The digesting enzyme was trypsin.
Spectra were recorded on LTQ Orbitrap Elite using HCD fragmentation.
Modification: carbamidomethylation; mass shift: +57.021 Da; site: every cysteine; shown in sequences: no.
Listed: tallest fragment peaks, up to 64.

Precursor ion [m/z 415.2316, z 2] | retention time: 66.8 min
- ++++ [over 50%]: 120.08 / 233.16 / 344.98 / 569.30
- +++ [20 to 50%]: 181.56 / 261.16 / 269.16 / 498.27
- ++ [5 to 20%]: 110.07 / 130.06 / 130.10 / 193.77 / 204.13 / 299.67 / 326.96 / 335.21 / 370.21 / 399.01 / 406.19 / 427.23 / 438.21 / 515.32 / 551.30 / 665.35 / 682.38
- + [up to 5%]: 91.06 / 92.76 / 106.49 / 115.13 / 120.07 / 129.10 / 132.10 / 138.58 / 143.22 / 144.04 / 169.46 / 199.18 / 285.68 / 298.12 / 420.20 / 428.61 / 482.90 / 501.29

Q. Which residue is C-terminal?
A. It is leucine or isoleucine (L/I).

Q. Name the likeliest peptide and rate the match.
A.
1. FLAAGTHL, probability 99%

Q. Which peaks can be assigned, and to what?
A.
- 132.10: y1 +L
- 269.16: y2 +H
- 370.21: y3 +T
- 427.23: y4 +G
- 498.27: y5 +A
- 569.30: y6 +A
- 682.38: y7 +L
- 261.16: b2 +FL
- 551.30: y6-H2O
- 233.16: a2
- 110.07: H immonium
- 120.08: F immonium

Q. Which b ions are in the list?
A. b2.

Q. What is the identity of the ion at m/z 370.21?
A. m/z 370.21 represents y3, namely the last 3 residues (THL), charge 1+.

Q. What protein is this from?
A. Small ribosomal subunit protein uS2 (Rpsa, P14206), residues 18 to 25.

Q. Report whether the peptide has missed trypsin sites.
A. No missed cleavages.